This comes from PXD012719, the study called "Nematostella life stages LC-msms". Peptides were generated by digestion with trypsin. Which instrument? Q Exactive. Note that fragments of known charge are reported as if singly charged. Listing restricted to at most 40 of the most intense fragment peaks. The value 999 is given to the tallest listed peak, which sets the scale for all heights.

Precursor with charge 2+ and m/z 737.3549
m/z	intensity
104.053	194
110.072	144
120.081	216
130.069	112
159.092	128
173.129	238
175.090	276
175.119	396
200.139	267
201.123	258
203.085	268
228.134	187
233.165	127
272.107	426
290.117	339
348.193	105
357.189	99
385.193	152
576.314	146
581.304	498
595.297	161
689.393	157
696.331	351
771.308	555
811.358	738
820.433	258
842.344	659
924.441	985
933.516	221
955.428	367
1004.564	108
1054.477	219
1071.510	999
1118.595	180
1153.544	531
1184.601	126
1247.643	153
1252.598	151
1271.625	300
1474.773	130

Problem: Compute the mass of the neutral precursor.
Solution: 1472.695 Da, found by subtracting 1.00728 from the m/z and multiplying the difference by 2.

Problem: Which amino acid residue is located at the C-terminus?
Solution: R = arginine.

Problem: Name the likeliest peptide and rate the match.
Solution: MASLFLDDGSVYR
ID confidence: secure

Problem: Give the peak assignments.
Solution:
y9 1071.51
y8 924.44
y7 811.36
y5 581.30
b3-H2O 272.11
y1 175.12
y6 696.33
b3 290.12
y11 1271.63
a2 175.09
b2 203.09
SL internal 201.12
SL-CO internal 173.13
y9-NH3 1054.48
F immonium 120.08
M immonium 104.05
b4-H2O 385.19
y10 1184.60
SLF internal 348.19